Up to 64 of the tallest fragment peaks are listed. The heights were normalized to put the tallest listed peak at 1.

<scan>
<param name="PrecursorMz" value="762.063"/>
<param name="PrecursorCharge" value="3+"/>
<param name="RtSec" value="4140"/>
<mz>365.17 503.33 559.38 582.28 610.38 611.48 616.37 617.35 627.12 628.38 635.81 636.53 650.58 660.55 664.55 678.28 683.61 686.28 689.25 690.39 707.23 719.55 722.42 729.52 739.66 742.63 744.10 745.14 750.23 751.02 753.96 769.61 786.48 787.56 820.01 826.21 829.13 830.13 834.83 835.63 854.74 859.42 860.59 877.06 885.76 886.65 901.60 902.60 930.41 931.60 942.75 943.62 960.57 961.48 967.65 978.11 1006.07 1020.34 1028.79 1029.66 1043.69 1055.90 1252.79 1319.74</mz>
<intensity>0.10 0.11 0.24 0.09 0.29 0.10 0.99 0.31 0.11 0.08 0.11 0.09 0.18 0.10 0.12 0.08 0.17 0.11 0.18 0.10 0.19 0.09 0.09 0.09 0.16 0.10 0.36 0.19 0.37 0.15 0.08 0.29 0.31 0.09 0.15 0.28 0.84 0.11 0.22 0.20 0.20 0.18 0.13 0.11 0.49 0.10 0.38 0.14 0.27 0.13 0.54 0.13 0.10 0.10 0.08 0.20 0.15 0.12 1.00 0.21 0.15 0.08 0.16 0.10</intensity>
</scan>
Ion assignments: 559.38 (y5), 616.37 (y6 +G), 729.52 (y7 +L), 786.48 (y8 +G), 901.60 (y9 +D), 650.58 (y12++ +REL), 707.23 (y13++ +L), 829.13 (y15++ +ED), 885.76 (y16++ +I), 942.75 (y17++ +N), 978.11 (y18++ +A), 1028.79 (y19++ +T), 686.28 (y19+++), 628.38 (b6), 635.81 (b11++), 750.23 (b13++ +LD), 834.83 (b15++ +GL), 1006.07 (b19++), 1055.90 (b20++ +V), 610.38 (b6-H2O), 683.61 (b12-H2O++), 611.48 (b6-H2O isotope), 617.35 (y6 isotope), 787.56 (y8 isotope), 902.60 (y9 isotope)
Putative peptide: EVTANIEDLRELDGLGGDLVR
Certainty: confident, 99%
Also possible: none
Explained intensity: 58%
Bonds covered: 15 of 20
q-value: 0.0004
Neutral mass: 2283.167 Da

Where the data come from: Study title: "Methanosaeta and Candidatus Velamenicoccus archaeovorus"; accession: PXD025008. Sample conditions: run type: fraction series; organism: Methanosaeta and Candidatus Velamenicoccus archaeovorus (enrichment culture); material: cells; medium: methanogenic medium with limonene as carbon source; fraction: gel slice 01. Enzyme used for proteolysis: trypsin. Instrument = LTQ Orbitrap Velos; fragmentation = CID. Fragments were measured at unit resolution, so match them within 0.5 m/z.